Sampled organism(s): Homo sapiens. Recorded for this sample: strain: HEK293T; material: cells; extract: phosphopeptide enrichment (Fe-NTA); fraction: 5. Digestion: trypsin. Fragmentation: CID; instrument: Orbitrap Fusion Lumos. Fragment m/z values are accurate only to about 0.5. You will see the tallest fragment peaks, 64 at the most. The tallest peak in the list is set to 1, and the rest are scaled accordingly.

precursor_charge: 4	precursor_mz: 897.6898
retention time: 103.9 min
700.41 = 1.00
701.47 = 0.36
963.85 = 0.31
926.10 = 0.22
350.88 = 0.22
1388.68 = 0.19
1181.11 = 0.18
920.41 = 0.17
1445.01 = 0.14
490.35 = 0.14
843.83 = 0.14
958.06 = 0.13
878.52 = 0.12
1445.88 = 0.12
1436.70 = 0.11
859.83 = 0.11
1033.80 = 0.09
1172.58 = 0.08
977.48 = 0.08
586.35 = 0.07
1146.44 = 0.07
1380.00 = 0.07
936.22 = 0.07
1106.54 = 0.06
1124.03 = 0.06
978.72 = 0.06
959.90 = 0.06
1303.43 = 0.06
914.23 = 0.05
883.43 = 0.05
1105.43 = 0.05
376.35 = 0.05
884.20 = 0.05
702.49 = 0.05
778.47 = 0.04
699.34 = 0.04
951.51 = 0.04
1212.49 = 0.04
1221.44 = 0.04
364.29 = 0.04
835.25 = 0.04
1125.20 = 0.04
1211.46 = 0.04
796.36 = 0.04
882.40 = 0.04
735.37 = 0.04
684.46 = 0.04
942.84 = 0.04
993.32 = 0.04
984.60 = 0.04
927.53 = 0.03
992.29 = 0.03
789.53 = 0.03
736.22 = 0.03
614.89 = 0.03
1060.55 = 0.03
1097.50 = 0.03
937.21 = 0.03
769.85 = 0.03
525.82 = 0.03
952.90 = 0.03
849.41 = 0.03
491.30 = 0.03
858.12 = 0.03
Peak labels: y1 (376.35), y2 (490.35), y4 (700.41), y4^2 (350.88), y9^2 (614.89), y13^2 (859.83), b4 (684.46), b9 (1211.46), b18^2 (1124.03), b24^2 (1445.01), b7-18 (977.48), b14-98^2 (843.83), y2 M+1 (491.30), y4 M+1 (701.47)
Possible identities: {"[+229.1629]-VTSS[+79.9663]PITSEEESNLSNDFIDENGLPINK[+229.1629]": "60%", "[+229.1629]-VTS[+79.9663]SPITSEEESNLSNDFIDENGLPINK[+229.1629]": "15%", "[+229.1629]-VT[+79.9663]SSPITSEEESNLSNDFIDENGLPINK[+229.1629]": "10%"}
These differ only in where the modification sits.
From protein: Nucleosome-remodeling factor subunit BPTF (BPTF, Q12830) | Residues: 1670-1697 | Measured neutral mass: 3586.730 Da